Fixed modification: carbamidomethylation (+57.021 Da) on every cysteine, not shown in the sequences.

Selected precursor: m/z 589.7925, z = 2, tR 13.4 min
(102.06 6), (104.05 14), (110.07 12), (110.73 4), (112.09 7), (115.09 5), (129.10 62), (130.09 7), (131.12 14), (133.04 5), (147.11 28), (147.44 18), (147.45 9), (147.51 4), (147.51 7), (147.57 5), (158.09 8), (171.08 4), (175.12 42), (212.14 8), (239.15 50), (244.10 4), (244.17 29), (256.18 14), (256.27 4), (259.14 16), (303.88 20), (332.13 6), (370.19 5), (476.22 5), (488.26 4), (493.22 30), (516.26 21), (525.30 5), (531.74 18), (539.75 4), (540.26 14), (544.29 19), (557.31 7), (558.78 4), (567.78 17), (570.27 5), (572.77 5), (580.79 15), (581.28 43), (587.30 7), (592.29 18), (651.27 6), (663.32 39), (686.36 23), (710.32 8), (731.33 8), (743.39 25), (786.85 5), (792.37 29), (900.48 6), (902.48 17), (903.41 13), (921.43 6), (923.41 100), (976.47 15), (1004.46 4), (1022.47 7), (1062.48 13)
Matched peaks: y1 +R (175.12) | y4 +GCT (493.22) | y5 +V (592.29) | y6 +A (663.32) | y7 +E (792.37) | y8 +M (923.41) | y9(2+) +R (540.26) | b2 +VR (256.18) | b4 +ME (516.26) | b5 +A (587.30) | b6 +V (686.36) | b7 +G (743.39) | b8 +C (903.41) | b9 +T (1004.46) | y1-NH3 (158.09) | y2-NH3 (259.14) | y9-NH3 (1062.48) | y9-NH3(2+) (531.74) | b2-NH3 (239.15) | b3-NH3 (370.19) | b5-NH3 (570.27) | a4 (488.26) | a9 (976.47) | precursor-H2O(2+) (580.79) | precursor-NH3(2+) (581.28) | MEA internal (332.13) | imm(E) (102.06) | imm(M) (104.05) | imm(R-NH3) (112.09) | imm(C(cam)) (133.04)
Peptide: VRMEAVGCTR
Probability: 99%
Mods: only the fixed ones | Elemental formula: C46H83N17O15S2 | Mass error: +0.7 ppm | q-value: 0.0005 | Stretches of unproven order: none

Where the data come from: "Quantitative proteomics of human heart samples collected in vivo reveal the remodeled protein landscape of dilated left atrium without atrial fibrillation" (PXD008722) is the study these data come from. The biological material was derived from Homo sapiens. Experimental condition: material: right atrium biopsy; clinical group: mitral valve regurgitation; fraction: 6. Enzyme: trypsin. MS/MS on Q Exactive, fragmentation by HCD.